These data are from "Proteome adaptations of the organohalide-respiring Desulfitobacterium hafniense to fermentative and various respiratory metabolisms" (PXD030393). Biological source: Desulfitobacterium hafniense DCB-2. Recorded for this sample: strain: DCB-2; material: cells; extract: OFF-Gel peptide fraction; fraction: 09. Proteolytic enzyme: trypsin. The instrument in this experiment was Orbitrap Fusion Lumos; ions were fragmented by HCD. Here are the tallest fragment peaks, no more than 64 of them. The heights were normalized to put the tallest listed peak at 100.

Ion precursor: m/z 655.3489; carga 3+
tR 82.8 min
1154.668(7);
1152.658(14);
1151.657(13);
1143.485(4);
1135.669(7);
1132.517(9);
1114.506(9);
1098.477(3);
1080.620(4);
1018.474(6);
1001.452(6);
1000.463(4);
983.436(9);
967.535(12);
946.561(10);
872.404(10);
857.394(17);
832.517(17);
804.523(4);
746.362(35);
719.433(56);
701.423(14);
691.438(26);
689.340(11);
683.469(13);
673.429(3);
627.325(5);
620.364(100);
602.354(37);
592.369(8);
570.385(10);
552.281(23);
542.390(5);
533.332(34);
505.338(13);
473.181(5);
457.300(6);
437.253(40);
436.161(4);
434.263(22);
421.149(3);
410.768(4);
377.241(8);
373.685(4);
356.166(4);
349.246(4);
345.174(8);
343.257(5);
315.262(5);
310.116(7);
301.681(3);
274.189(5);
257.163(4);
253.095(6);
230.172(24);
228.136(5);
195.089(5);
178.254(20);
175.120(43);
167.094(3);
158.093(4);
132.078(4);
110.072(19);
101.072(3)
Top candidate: unidentified
Precursor neutral mass: 1963.025 Da